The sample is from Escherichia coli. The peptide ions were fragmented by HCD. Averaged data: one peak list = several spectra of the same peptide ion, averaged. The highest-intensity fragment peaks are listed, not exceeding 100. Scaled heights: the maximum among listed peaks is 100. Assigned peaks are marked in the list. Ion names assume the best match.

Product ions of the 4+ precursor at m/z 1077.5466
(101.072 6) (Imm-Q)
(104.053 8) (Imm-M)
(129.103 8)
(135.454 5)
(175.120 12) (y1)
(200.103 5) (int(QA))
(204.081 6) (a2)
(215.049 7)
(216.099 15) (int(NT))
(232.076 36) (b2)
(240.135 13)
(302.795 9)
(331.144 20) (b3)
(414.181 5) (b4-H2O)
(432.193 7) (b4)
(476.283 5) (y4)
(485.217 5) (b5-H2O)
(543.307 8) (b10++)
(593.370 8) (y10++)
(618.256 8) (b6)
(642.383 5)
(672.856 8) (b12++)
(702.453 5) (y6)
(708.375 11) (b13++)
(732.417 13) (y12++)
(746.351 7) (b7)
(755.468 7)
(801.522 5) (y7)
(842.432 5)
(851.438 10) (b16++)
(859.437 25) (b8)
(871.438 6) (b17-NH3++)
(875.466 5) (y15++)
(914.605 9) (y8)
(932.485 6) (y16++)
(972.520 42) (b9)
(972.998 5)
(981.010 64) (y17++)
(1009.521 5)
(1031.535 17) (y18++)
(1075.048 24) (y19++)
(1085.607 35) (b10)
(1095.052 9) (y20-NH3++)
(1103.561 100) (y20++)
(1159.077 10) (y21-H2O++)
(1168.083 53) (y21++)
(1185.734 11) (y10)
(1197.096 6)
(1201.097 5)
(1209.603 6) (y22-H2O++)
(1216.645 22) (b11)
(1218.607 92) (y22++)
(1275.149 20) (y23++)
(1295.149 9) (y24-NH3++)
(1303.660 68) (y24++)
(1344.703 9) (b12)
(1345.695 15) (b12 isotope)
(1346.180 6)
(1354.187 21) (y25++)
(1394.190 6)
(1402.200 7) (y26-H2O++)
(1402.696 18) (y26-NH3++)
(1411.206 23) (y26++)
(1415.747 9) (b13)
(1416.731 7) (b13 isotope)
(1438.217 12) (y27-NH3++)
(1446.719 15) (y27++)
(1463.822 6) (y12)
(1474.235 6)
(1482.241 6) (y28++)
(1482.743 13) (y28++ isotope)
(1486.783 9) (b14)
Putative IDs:
* AC(cam)VTADKIILMQAANTGLTEGSTPNGNDYDRDIVIISTLR: 99%
Modifications: carbamidomethylation on C2 | Formula: C182H304N52O64S2 | Theoretical neutral mass: 4306.1573 Da | Explained intensity: 91% | Bond coverage: 30 of 39